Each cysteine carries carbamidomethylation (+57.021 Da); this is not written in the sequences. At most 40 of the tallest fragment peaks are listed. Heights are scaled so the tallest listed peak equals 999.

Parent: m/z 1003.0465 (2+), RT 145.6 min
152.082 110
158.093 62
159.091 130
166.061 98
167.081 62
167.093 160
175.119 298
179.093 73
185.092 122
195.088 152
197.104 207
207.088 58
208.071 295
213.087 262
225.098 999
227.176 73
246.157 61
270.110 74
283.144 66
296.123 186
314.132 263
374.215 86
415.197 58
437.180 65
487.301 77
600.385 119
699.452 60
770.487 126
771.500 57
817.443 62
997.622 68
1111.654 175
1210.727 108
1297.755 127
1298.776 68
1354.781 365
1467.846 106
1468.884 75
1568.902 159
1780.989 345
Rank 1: SHPDTLGSVNNLAVLLQAR
ID confidence: firm, 99%
Modified residues: none; Bonds covered: 15 of 18; Protein: Uncharacterized protein (CHLRE_12g495250v5, A0A2K3D212); Protein positions: 627-645
Fragment ions: y1-NH3 = 158.09 | y1 = 175.12 | internal-PD-CO = 185.09 | a2 = 197.10 | b2-H2O = 207.09 | internal-PD = 213.09 | b2 = 225.10 | internal-LL = 227.18 | y2 = 246.16 | internal-PDT-H2O = 296.12 | internal-PDT = 314.13 | y3 = 374.22 | internal-SVNN = 415.20 | b4 = 437.18 | y4 = 487.30 | y5 = 600.39 | y6 = 699.45 | y7 = 770.49 | y9 = 997.62 | y10 = 1111.65 | y11 = 1210.73 | y12 = 1297.76 | y13 = 1354.78 | y14 = 1467.85 | y15 = 1568.90 | y17 = 1780.99

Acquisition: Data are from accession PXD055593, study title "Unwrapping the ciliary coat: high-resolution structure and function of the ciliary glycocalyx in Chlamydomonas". The sample derives from Chlamydomonas reinhardtii. The sample: strain: M32; genotype: wild type; material: isolated cilia. Digestion was done with trypsin. Acquired on Q Exactive HF with HCD.